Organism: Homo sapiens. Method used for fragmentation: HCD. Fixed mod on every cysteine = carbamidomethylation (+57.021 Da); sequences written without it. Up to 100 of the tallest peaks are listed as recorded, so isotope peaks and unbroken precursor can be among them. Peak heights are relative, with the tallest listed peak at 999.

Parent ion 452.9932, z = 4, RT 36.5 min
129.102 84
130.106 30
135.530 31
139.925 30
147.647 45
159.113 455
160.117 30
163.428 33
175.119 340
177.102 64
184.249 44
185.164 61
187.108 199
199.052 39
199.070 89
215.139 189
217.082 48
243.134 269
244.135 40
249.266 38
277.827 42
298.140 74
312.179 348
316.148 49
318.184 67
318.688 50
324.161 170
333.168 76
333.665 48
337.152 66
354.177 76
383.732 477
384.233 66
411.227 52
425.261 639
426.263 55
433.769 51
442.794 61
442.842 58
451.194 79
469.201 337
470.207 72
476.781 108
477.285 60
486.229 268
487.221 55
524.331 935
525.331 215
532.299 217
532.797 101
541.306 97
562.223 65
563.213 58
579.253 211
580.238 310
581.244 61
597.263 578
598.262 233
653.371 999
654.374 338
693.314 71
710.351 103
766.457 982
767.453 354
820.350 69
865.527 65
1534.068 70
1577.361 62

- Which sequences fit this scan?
  #1 ENKDQLESVLEVLHR (prob. 99%)

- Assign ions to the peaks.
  {"159.11": "SV-28 internal", "160.12": "SV-28 internal 13C", "175.12": "y1", "187.11": "SV internal", "199.07": "ES-18 internal", "215.14": "LE-28 internal", "217.08": "ES internal", "243.13": "LE internal", "244.14": "LE internal 13C", "298.14": "ESV-18 internal", "312.18": "y2", "316.15": "ESV internal", "318.18": "y5-18^2", "318.69": "y5-18^2 13C", "354.18": "b3-18", "383.73": "y6^2", "384.23": "y6^2 13C", "425.26": "y3", "426.26": "y3 13C", "469.20": "b4-18", "470.21": "b4-18 13C", "476.78": "y8^2", "477.29": "y8^2 13C", "486.23": "NKDQ internal", "487.22": "b4", "524.33": "y4", "525.33": "y4 13C", "532.30": "y9-18^2", "532.80": "y9-18^2 13C", "541.31": "y9^2", "597.26": "b5-18", "598.26": "b5-18 13C", "653.37": "y5", "654.37": "y5 13C", "710.35": "b6-18", "766.46": "y6", "767.45": "y6 13C", "865.53": "y7"}

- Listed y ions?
  y1, y2, y3, y4, y5, y6, y7, y8 and y9.

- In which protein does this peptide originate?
  Pleckstrin homology domain-containing family A member 7 (PLEKHA7, Q6IQ23), residues 717 to 731.